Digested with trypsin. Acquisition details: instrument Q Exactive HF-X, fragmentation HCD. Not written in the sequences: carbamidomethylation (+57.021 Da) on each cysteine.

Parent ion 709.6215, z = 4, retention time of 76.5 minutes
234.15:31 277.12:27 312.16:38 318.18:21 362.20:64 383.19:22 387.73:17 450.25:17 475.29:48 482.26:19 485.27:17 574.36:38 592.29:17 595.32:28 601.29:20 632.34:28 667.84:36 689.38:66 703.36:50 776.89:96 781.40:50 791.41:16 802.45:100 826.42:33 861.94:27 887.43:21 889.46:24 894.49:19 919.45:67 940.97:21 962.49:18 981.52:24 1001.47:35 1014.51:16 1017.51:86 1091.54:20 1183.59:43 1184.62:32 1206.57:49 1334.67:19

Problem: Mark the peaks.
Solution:
234.15  y2+
362.20  y4+
475.29  y5+
574.36  y6+
689.38  y7+
962.49  y9+
1091.54  y10+
1206.57  y11+
1334.67  y12+
667.84  y12++
703.36  y13++
776.89  y14++
826.42  y15++
861.94  y16++
919.45  y17++
318.18  b3+
802.45  b7+
450.25  b8++
1017.51  b18++
277.12  int(FE)
312.16  int(PVD)
383.19  int(PVDA)
482.26  int(PVDAV)
485.27  int(EQKV)

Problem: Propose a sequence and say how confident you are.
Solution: GLFEQKVPVDAVFAKDECIDVLGASK
Confidence: confident

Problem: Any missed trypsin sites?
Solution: 2 missed: after K6 and K15.

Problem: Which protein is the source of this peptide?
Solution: Ribosomal protein L3 (Esi_0110_0046, D7FHR5), residues 230 to 255.